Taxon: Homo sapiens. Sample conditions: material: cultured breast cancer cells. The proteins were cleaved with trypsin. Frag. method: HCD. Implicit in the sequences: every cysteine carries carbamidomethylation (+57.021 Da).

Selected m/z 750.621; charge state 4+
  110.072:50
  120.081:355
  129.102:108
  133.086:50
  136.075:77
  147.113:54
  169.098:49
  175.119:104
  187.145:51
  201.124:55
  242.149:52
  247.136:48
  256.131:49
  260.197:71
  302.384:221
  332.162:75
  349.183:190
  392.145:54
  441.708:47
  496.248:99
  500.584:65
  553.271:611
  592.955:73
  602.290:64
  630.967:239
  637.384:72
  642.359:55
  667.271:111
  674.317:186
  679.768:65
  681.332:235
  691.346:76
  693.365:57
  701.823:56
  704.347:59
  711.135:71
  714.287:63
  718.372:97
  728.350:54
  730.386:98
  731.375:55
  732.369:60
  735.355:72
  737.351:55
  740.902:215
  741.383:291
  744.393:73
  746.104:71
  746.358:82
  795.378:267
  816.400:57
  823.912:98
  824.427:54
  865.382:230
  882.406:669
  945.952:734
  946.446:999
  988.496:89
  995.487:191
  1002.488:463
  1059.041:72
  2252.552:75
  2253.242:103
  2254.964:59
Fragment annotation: 175.119 is y1, 349.183 is y3, 496.248 is y4, 553.271 is y5, 681.332 is y6, 795.378 is y7, 882.406 is y8, 441.708 is y8^2+, 995.487 is y9, 169.098 is b2, 256.131 is b3, 602.290 is b6, 730.386 is b7, 500.584 is b14^3+, 823.912 is b15^2+, 945.952 is b17^2+, 630.967 is b17^3+, 1002.488 is b18^2+, 1059.041 is b19^2+, 735.355 is b20^3+, 332.162 is y3-NH3, 865.382 is y8-NH3, 741.383 is b14-H2O^2+, 746.104 is p-NH3^4+, 201.124 is int. LS, 392.145 is int. DFE, 120.081 is imm(F), 746.358 is p-NH3^4+ isotope, 946.446 is b17^2+ isotope
Best hit: APSFAQKPKVSENDFEDLLSNQGFSSR at M+1
ID confidence: 0.90
Modified residues: none
Formula: C131H200N36O45
Matched intensity: 71%
From protein: Cyclin-G-associated kinase (GAK, O14976)
Organism: Homo sapiens
Order not fixed by the main ion series: A1-P2, F4-Q6, P8-D14, E16-D17